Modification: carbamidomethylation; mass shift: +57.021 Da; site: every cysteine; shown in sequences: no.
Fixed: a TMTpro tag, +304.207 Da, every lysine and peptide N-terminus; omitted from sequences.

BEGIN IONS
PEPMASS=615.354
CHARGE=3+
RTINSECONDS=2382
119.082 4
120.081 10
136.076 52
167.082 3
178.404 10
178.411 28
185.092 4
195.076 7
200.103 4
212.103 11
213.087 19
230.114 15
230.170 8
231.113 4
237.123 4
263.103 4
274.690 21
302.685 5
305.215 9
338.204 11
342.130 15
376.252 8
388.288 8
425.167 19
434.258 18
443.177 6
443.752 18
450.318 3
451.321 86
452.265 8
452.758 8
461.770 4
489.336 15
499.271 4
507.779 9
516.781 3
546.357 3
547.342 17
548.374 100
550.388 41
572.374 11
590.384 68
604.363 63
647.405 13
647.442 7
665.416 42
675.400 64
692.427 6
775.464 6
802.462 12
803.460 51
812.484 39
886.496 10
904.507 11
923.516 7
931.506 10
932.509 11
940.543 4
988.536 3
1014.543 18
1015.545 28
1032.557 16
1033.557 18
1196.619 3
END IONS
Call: ELGAQTQFDVK
Assignment confidence: confident, 99%
PTMs: only the fixed ones
Calculated mass: 1843.0337 Da
Matched intensity: 52%
Bond coverage: 10 of 10
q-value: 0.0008
Species: Homo sapiens
Observed mass: 1843.040 Da
Termini: one end was not made by the enzyme
Annotated peaks:
451.321,y1
550.388,y2
665.416,y3
812.484,y4
940.543,y5
434.258,b1
547.342,b2
604.363,b3
675.400,b4
803.460,b5
904.507,b6
1032.557,b7
647.405,y3-H2O
923.516,y5-NH3
461.770,y5-H2O(2+)
886.496,b6-H2O
1015.545,b7-NH3
775.464,a5
200.103,internal-AQ
212.103,internal-QT-H2O
230.114,internal-QT
263.103,internal-FD
120.081,F immonium
305.215,intact tag
1033.557,b7 M+1

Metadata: The biological material was derived from Homo sapiens. Conditions of this sample: strain: HCT116; material: cell lysate; extract: soluble fraction after 48-58 °C heat gradient; multiplexed treatments: water control, O-acetyl-ADP-ribose, ADP-ribose, nicotinamide, NAD, AMP (1 mM each). Proteolytic enzyme: trypsin. These are HCD spectra acquired on Orbitrap Fusion Lumos.